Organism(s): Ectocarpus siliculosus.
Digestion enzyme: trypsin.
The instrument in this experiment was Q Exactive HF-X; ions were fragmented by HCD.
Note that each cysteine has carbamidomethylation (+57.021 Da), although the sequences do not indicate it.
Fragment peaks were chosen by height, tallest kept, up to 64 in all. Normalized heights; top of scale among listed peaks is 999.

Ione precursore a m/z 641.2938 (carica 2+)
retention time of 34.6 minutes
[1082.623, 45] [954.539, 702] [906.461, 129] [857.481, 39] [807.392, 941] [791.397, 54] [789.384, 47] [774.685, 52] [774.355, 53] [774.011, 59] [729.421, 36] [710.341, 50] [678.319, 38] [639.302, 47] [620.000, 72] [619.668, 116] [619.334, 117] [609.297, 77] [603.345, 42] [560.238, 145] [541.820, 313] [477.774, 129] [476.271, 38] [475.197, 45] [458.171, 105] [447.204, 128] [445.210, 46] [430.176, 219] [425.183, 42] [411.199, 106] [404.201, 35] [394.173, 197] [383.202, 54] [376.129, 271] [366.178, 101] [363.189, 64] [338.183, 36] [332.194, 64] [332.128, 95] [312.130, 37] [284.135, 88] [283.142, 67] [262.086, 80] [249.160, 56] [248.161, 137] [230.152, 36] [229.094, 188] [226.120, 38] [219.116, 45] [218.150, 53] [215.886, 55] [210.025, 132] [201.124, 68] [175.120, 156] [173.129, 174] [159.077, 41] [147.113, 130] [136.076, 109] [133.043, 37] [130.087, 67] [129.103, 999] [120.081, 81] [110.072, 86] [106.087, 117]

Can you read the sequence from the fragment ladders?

A precursor at m/z 641.2938 with charge 2+ means a neutral mass of 1280.573 Da.

y ladder from the C-terminus, baseline water + proton = 19.018:
y1 147.113: +128.095 = K
y2 248.161: +101.048 = T
y3 363.189: +115.028 = D
y4 476.271: +113.082 = L/I
y5 639.302: +163.031 = M(+31.99)
y6 710.341: +71.039 = A
y7 807.392: +97.051 = P
y8 906.461: +99.069 = V
Remaining mass between the last y ion and MH+: 375.12 = a gap of unknown composition

With a proton (1.007) as the starting point, the b ladder from the N-terminus reads:
b(n) 229.094: +228.087 = tentatively M + P, or N + N, order unknown
b(n) 376.129: +147.035 = M(+15.99)
b(n) 475.197: +99.068 = V

What the steps support is <gap 228.087>M[+15.9949]VPAM[+31.9898]LDTK; they leave the rest open. L stands for leucine or isoleucine, which have the same mass.

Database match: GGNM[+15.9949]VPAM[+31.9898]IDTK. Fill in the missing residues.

228.087: GGN, 228.086 by calculation
Its calculated mass is 1280.574 Da, and the precursor gives 1280.573.

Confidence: 90%
Interpreted peaks: 147.11 y1 | 248.16 y2 | 363.19 y3 | 476.27 y4 | 639.30 y5 | 710.34 y6 | 807.39 y7 | 404.20 y7²⁺ | 906.46 y8 | 229.09 b3 | 376.13 b4 | 475.20 b5 | 129.10 y1-H2O | 130.09 y1-NH3 | 230.15 y2-H2O | 789.38 y7-H2O | 312.13 b4-CH4SO | 411.20 b5-CH4SO | 458.17 b5-NH3 | 447.20 a5 | 609.30 parent-CH4SO²⁺ | 332.13 internal-PAM[+31.9898] | 445.21 internal-PAM[+31.9898]I | 560.24 internal-PAM[+31.9898]ID